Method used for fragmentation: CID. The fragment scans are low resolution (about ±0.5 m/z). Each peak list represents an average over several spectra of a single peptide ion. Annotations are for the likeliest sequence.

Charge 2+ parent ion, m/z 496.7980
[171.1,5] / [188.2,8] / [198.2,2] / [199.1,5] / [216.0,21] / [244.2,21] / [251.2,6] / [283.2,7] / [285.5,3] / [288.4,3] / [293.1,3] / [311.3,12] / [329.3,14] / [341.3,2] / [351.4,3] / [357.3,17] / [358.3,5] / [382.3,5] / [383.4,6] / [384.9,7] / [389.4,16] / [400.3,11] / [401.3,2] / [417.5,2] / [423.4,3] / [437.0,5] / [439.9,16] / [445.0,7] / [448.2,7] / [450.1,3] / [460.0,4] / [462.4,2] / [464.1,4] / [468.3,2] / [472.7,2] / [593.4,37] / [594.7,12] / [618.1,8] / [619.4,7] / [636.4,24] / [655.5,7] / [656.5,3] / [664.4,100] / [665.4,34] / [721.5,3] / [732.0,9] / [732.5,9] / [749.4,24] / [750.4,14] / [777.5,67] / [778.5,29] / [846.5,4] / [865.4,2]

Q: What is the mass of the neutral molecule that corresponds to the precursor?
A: 991.581 Da. Working: subtract the proton mass 1.00728 from the m/z, then multiply by 2.

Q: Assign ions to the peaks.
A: 244.2 = y2 +PK, 357.3 = y3 +L, 593.4 = y5 +VH, 664.4 = y6 +A, 777.5 = y7 +L, 389.4 = y7++, 439.9 = y8++ +T, 216.0 = b2 +NT, 329.3 = b3 +L, 400.3 = b4 +A, 636.4 = b6 +VH, 749.4 = b7 +L, 846.5 = b8 +P, 198.2 = b2-H2O, 199.1 = b2-NH3, 311.3 = b3-H2O, 382.3 = b4-H2O, 619.4 = b6-NH3, 732.5 = b7-NH3, 188.2 = a2, 721.5 = a7, 358.3 = y3 iso1, 401.3 = b4 iso1, 665.4 = y6 iso1, 750.4 = b7 iso1, 778.5 = y7 iso1

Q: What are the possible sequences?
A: NTLAVHLPK
Confidence: very strong, 99%